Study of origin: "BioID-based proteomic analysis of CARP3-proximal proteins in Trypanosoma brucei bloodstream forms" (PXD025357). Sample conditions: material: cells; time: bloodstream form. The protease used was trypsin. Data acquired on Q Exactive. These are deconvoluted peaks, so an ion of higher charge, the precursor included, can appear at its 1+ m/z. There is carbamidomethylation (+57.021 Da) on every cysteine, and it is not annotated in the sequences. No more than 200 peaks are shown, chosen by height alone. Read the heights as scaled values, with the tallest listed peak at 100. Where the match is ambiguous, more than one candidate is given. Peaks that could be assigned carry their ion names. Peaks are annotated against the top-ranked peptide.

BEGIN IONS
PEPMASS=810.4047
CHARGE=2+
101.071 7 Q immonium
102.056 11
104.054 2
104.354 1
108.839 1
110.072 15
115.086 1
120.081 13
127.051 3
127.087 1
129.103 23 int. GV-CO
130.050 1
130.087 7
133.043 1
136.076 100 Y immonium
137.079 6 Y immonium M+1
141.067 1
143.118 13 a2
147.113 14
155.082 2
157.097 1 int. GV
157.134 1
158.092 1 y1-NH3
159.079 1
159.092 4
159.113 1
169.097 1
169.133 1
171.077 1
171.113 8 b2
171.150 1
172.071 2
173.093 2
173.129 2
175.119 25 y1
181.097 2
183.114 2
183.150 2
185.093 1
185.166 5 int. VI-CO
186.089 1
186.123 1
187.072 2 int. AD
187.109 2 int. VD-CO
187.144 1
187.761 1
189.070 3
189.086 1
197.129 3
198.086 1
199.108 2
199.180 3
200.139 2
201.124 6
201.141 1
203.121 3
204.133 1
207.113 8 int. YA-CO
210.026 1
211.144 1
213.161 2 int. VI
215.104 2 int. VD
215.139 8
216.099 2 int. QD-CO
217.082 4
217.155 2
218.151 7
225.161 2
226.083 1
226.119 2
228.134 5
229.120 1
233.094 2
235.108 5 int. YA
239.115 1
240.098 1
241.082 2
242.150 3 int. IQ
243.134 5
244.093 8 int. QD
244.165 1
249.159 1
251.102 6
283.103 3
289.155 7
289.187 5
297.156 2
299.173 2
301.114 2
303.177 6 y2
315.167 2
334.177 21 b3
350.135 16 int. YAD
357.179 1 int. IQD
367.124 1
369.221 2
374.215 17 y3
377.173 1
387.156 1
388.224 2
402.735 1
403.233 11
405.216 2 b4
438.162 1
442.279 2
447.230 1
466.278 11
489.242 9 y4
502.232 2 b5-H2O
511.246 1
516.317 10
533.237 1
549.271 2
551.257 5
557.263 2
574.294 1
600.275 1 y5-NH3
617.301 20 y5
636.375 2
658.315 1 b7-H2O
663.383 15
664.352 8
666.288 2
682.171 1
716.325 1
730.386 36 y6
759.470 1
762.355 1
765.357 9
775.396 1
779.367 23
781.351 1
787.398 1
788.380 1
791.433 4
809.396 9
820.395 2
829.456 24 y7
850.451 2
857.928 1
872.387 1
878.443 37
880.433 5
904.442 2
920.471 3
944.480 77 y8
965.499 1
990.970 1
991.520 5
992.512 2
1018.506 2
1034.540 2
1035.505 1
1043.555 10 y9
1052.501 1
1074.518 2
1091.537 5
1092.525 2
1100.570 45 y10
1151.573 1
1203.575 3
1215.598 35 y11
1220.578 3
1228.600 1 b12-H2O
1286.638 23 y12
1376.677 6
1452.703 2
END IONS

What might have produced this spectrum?
1. GLYADGVDVIQDAQR | 99%